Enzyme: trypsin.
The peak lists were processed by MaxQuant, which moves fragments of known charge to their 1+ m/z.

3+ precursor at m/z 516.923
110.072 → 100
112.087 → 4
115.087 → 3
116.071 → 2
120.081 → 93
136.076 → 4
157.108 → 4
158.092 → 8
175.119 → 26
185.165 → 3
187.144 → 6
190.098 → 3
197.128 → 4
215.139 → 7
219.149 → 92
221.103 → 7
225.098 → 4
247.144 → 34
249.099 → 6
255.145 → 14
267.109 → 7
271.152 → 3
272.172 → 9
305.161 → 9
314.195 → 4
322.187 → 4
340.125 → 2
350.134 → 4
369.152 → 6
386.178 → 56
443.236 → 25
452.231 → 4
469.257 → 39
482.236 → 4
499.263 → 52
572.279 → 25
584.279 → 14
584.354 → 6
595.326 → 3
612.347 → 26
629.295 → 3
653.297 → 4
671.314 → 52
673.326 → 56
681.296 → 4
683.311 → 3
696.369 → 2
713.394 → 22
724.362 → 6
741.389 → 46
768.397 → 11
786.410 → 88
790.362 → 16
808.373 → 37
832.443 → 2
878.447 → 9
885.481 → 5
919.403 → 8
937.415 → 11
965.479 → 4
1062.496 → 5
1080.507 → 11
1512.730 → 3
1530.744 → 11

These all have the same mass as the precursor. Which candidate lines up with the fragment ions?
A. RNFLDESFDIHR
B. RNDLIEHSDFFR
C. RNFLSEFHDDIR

B

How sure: 99%
Identified fragments: Imm-H at 110.072, Imm-F at 120.081, b(3) at 386.178, y(5) at 671.314, b(4) at 499.263, b(6) at 741.389, y(3) at 469.257, y(6) at 808.373, y(1) at 175.119, b(5) at 612.347, a(6) at 713.394, y(6)-H2O at 790.362, y(4) at 584.279, y(7) at 937.415, b(9) at 1080.507, b(7) at 878.447, y(2)-NH3 at 305.161, y(7)-H2O at 919.403, y(1)-NH3 at 158.092, EH internal at 267.109, a(5) at 584.354, EH-H2O internal at 249.099, b(3)-NH3 at 369.152, b(6)-NH3 at 724.362, b(9)-H2O at 1062.496, Imm-R-NH3 at 112.087, y(1)-H2O at 157.108, HS internal at 225.098, SDF internal at 350.134, y(3)-NH3 at 452.231, b(4)-NH3 at 482.236, y(2) at 322.187, b(8) at 965.479, y(5)-H2O at 653.297, b(2) at 271.152, HSD internal at 340.125